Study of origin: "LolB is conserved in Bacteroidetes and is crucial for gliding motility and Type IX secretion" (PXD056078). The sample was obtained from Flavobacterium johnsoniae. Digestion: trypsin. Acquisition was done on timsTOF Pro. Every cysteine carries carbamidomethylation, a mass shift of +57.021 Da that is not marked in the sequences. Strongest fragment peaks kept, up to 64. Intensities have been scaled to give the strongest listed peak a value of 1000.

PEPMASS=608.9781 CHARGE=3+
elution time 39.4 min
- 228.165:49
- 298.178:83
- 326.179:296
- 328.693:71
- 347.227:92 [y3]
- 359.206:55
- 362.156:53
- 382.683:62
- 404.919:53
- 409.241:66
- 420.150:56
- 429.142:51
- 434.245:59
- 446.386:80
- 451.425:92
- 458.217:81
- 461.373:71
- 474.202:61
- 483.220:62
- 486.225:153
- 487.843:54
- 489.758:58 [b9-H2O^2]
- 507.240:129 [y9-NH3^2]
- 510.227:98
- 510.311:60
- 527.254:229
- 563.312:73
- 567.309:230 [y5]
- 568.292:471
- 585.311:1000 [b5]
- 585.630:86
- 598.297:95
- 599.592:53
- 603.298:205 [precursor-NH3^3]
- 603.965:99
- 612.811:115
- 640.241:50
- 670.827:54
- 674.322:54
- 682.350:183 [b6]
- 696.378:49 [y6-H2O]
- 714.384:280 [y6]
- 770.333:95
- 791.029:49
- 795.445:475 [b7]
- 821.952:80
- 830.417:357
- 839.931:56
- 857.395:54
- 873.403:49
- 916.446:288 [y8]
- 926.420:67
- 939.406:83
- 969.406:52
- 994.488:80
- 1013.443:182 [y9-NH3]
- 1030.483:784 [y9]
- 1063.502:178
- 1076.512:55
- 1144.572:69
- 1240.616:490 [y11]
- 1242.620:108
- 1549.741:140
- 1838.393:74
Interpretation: KMPEVPLNSDFGYSIK (prob. 90%)
Elemental formula: C83H129N19O25S
Theoretical neutral mass: 1823.9128 Da
Source protein: Carboxypeptidase regulatory-like domain-containing protein (SAMN05444388_104406, A0A1M5N398)
Residues the ladder does not order: K1-V5, S9-D10, G12-Y13, S14-K16